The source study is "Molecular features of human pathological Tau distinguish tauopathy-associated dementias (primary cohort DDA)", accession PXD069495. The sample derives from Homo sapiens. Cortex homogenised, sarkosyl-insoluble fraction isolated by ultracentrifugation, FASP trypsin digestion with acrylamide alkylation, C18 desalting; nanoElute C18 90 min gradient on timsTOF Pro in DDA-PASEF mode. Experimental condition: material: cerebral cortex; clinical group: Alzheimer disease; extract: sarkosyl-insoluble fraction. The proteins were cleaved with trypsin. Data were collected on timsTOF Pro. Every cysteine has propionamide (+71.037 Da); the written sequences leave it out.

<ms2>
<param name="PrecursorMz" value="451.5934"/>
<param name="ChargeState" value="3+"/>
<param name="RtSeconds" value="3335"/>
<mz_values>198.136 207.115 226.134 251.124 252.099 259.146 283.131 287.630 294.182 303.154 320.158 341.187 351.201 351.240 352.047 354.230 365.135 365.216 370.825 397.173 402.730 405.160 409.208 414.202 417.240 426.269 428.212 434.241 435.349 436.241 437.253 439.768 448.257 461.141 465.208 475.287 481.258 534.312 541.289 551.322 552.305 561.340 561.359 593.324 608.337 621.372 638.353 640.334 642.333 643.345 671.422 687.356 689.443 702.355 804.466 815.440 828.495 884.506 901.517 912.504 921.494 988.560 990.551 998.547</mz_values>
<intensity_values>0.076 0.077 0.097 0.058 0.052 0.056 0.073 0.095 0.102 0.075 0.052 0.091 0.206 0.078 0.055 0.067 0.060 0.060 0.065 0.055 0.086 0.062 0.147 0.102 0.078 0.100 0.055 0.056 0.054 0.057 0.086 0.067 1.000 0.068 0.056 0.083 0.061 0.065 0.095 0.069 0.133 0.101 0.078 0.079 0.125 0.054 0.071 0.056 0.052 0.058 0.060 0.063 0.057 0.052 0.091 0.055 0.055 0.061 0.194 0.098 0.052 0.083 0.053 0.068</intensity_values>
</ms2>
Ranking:
1. AT[Dehydrated]LPSPDKLPGFK: fair
2. ATLPS[Dehydrated]PDKLPGFK: speculative
Precursor neutral mass: 1351.758 Da
Peak assignments for the leading candidate: y2 (294.18) | y3 (351.20) | b4 (365.22) | internal PSPD (397.17) | y7^2 (402.73) | internal SPDK (428.21) | b5-18 (434.24) | y4 (448.26) | internal PDKLP (551.32) | y5 (561.34) | internal PSPDKL (638.35) | y6 (689.44) | y7 (804.47) | y8 (901.52) | y9 (988.56)